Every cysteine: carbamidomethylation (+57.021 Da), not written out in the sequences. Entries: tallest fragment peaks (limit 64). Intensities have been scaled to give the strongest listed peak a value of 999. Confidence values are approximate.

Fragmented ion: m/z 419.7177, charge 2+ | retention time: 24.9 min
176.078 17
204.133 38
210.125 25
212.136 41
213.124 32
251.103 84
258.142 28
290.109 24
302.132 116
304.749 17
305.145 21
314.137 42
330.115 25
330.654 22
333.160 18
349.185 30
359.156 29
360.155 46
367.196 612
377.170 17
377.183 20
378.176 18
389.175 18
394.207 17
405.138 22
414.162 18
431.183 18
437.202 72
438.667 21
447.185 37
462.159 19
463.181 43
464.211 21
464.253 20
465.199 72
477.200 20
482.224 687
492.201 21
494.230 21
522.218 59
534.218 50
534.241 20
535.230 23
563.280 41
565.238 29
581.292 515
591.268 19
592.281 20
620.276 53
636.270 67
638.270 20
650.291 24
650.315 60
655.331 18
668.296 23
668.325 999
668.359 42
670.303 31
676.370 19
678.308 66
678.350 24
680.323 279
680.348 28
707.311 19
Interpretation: VASVYDGK
ID confidence: 90%
Not ruled out: none
PTMs: none
Explained intensity: 51%
Cleavages seen: 4 of 7
From protein: Serum paraoxonase/arylesterase 2 (PON2, Q15165)
Position in protein: 332-339
Species: Homo sapiens
Termini: one end was not made by the enzyme
Residues whose order the peaks leave open: V1-A2, Y5-D6, G7-K8
Fragment matches: 668.325: y6 | 482.224: y4 | 581.292: y5 | 302.132: y3-NH3 | 465.199: y4-NH3 | 650.315: y6-H2O | 563.280: y5-H2O | 204.133: y2 | 258.142: b3 | 464.211: y4-H2O

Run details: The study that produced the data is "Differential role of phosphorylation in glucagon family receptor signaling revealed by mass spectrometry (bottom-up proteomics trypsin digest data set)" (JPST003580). organism=Homo sapiens. Recorded for this sample: strain: FreeStyle 293-F; material: cells; treatment: glucagon (1-29); dose: 1 µM; time: 10 min. Proteolysis was carried out with trypsin.